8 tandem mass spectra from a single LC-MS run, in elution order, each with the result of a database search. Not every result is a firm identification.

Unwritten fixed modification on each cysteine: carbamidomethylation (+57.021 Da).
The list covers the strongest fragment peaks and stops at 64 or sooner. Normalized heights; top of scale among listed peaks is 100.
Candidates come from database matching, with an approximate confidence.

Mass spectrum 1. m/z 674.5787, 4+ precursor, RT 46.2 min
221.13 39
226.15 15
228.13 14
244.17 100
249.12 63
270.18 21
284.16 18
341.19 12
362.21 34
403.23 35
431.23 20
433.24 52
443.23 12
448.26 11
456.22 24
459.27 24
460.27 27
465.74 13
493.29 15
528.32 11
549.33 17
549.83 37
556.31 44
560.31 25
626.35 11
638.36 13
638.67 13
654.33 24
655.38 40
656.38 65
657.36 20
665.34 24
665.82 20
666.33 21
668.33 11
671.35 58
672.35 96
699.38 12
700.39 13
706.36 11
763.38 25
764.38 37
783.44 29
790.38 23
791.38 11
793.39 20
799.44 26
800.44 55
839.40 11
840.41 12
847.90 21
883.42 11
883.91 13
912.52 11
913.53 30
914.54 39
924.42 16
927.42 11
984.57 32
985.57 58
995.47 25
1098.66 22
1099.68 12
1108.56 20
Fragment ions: y4 (456.22) | y6 (706.36) | y7 (793.39) | y8 (924.42) | y9 (995.47) | y10 (1108.56) | y12++ (654.33) | y15++ (790.38) | y16++ (847.90) | y17++ (883.42) | b4 (443.23) | b5 (556.31) | b6 (655.38) | b7 (783.44) | b8++ (465.74) | y16-NH3++ (839.40) | b6-NH3 (638.36)
Sequence: KENALVQM[+15.9949]ADGSQAQLAMSHLN[+0.9840]GHK
How sure: 0.95
Calculated monoisotopic mass: 2694.2854 Da; Precursor error: +0.1 ppm; Explained intensity: 21%; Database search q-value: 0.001; Protein: Polypyrimidine tract-binding protein 1 (Ptbp1, P17225); Protein's organism: Mus musculus

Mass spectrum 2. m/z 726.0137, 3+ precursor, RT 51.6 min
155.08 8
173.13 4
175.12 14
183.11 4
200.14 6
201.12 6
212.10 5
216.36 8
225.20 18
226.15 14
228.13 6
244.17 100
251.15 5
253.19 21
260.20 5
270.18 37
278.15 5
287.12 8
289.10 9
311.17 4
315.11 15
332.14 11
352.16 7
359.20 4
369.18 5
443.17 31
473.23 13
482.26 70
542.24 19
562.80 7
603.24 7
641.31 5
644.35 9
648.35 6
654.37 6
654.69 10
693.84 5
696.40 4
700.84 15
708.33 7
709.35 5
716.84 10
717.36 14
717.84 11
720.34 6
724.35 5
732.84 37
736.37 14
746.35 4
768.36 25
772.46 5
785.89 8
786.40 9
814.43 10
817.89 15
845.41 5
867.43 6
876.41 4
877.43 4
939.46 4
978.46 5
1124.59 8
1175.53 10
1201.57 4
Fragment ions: y2 (260.20) | y7 (772.46) | y13++ (732.84) | y14++ (768.36) | y15++ (817.89) | y16++ (867.43) | b2 (155.08) | b3 (315.11) | b4 (443.17) | b5 (542.24) | b6 (641.31) | y13-CH4SO++ (700.84) | y14-CH4SO++ (736.37) | y15-CH4SO++ (785.89) | a3 (287.12) | internal-VVA (270.18) | y15-CH4SO++ M+1 (786.40)
Sequence: [+26.0157]-AGCQVVAPSDMM[+15.9949]DGRVEAIK
How sure: 0.20
Other contenders: [+26.0157]-AGCQVVAPSDM[+15.9949]MDGRVEAIK (0.15); anything else (0.65)

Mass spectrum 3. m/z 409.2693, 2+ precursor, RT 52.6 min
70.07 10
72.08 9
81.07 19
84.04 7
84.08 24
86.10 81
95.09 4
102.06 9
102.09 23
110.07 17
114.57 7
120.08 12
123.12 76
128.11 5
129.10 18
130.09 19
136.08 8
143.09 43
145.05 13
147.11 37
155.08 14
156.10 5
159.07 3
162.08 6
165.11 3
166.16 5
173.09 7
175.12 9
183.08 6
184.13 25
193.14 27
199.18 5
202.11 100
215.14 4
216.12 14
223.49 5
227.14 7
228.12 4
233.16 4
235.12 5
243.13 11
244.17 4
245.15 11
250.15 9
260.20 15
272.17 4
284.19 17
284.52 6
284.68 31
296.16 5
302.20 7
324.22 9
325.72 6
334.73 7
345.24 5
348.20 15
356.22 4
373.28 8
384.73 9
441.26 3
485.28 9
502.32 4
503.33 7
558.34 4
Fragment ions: y1 (147.11) | y2 (260.20) | y3 (373.28) | b2 (235.12) | b3 (348.20) | b5 (558.34) | y1-H2O (129.10) | y1-NH3 (130.09) | imm P (70.07) | imm K-NH3 (84.08) | imm L/I (86.10) | imm H (110.07)
Sequence: [+26.0157]-HAIPIIK
How sure: 0.55
Other contenders: anything else (0.45)

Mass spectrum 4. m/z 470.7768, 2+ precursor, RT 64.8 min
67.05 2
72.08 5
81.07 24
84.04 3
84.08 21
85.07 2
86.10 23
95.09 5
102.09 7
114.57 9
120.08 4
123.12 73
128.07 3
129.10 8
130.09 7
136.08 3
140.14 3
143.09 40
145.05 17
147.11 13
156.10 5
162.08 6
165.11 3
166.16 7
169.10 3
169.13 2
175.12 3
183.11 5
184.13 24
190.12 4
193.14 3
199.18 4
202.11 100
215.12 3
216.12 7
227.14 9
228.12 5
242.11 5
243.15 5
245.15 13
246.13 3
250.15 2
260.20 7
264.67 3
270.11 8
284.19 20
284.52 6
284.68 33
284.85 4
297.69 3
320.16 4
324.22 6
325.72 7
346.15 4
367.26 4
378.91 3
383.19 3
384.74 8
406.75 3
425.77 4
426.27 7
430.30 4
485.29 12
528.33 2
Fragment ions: y1 (147.11) | y2 (260.20) | y4 (430.30) | b2 (270.11) | b3 (383.19) | y1-H2O (129.10) | y1-NH3 (130.09) | y7-NH3++ (384.74) | a1 (128.07) | a2 (242.11) | imm V (72.08) | imm E-H2O (84.04) | imm K-NH3 (84.08) | imm L/I (86.10)
Sequence: [+26.0157]-ENLQAVLK
How sure: 0.40
Other contenders: anything else (0.60)

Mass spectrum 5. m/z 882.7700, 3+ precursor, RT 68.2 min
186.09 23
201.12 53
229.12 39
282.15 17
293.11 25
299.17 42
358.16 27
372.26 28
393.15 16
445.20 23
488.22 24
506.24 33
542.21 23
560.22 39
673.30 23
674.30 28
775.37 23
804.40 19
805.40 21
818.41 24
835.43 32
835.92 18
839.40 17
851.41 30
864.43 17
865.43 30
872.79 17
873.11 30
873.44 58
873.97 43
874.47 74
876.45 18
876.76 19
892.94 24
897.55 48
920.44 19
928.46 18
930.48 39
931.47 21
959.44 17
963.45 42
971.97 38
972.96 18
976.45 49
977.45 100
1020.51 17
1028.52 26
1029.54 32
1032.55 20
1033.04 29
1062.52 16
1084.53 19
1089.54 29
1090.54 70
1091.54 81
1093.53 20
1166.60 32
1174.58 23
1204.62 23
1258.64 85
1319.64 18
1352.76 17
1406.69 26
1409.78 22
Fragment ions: y8 (930.48) | y9 (1029.54) | y10 (1166.60) | y14++ (835.43) | y15++ (892.94) | y16++ (928.46) | y17++ (971.97) | y18++ (1028.52) | y20++ (1174.58) | b2 (186.09) | b3 (299.17) | b9 (977.45) | y17-NH3++ (963.45) | y19-NH3++ (1084.53) | b3-NH3 (282.15) | b9-H2O (959.44) | parent-H2O+++ (876.76)
Sequence: QGLYELSAN[+0.9840]NFELHVSQGNHFIK
How sure: 0.65
Other contenders: QGLYELSANN[+0.9840]FELHVSQGNHFIK (0.20)
Protein: Thioredoxin domain-containing protein 5 (Txndc5, Q91W90); Protein's organism: Mus musculus

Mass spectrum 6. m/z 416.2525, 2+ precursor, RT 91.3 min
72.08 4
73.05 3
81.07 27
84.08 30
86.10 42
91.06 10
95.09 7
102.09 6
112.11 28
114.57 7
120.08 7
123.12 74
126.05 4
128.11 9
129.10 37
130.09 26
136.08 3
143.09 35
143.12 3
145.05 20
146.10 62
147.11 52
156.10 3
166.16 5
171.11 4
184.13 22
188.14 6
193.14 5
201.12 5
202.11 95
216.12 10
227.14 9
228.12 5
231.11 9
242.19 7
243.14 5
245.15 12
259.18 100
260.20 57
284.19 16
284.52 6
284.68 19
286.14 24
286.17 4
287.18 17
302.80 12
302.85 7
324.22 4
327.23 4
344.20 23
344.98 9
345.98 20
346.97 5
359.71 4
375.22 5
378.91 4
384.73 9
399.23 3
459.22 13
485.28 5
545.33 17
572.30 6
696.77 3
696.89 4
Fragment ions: y1 (147.11) | y2 (260.20) | y3 (375.22) | y5 (545.33) | b2 (287.18) | b3 (344.20) | b5 (572.30) | y1-H2O (129.10) | y1-NH3 (130.09) | y2-H2O (242.19) | a1 (112.11) | a2 (259.18) | internal-GLD (286.14) | imm K-NH3 (84.08) | imm L/I (86.10) | imm F (120.08)
Sequence: [+26.0157]-LFGLDIK
How sure: 0.85
Other contenders: anything else (0.15)
Calculated monoisotopic mass: 830.4902 Da; Precursor error: +0.3 ppm; Explained intensity: 44%; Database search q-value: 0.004

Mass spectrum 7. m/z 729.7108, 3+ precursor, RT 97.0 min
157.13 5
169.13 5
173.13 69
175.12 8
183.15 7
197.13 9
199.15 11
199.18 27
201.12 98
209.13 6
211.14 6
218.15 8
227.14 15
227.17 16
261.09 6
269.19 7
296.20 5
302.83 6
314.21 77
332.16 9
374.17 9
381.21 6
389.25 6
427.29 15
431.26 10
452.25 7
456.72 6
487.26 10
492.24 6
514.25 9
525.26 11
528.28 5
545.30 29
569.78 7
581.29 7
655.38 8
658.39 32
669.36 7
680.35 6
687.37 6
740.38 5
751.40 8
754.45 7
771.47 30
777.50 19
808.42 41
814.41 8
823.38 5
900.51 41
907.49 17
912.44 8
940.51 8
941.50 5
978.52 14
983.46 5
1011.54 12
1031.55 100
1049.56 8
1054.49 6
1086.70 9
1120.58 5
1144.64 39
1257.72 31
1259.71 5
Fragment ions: y3 (381.21) | y4 (452.25) | y5 (581.29) | y6 (680.35) | y7 (751.40) | y8 (808.42) | y9 (907.49) | y10 (978.52) | y11 (1049.56) | b2 (227.14) | b7 (740.38) | y11-H2O (1031.55) | b2-H2O (209.13) | a2 (199.15) | a3 (296.20) | internal-PITSD (514.25)
Sequence: [+42.0106]-LAPITSDPTEAAAVGAVEASFK
How sure: 0.85
Other contenders: anything else (0.15)
Calculated monoisotopic mass: 2186.1107 Da; Precursor error: -0.0 ppm; Explained intensity: 26%; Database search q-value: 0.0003; Protein: Pyruvate kinase PKM (Pkm, P52480); Protein's organism: Mus musculus

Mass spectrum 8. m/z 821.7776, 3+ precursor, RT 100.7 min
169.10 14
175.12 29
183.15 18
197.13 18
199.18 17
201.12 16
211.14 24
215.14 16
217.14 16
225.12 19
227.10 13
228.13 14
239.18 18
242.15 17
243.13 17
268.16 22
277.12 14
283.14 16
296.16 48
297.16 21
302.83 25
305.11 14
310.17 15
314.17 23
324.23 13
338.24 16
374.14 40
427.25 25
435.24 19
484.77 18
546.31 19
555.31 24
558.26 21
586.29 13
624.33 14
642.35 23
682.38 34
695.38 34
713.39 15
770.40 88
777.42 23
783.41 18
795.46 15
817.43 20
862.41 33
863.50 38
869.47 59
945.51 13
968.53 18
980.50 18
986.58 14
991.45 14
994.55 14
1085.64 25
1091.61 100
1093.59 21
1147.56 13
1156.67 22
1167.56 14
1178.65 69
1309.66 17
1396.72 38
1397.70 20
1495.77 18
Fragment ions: y2 (310.17) | y6 (682.38) | y7 (795.46) | y9 (994.55) | y10 (1091.61) | y10++ (546.31) | y11 (1178.65) | y12 (1309.66) | y13 (1396.72) | y14 (1495.77) | b2 (243.13) | b3 (314.17) | b4 (427.25) | b5 (555.31) | b6 (642.35) | b7 (713.39) | b8 (770.40) | b9 (869.47) | b10 (968.53) | b2-H2O (225.12) | b3-H2O (296.16) | b6-H2O (624.33) | b7-H2O (695.38) | a2 (215.14) | internal-PA (169.10) | internal-AGV (228.13) | internal-LQ (242.15) | internal-PAQ (297.16)
Sequence: [+42.0106]-ISALQSAGVVVSMSPAQLGTTIYK
How sure: 0.85
Other contenders: anything else (0.15)
Calculated monoisotopic mass: 2462.3091 Da; Precursor error: +0.8 ppm; Explained intensity: 54%; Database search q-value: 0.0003; Protein: Succinate--CoA ligase [ADP/GDP-forming] subunit alpha, mitochondrial (Suclg1, Q9WUM5); Protein's organism: Mus musculus

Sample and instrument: Sample species: Mus musculus. Sample details: strain: C57BL/6; material: jejunum enterocytes. Digestion enzyme: trypsin. The technique used to fragment the peptides was HCD.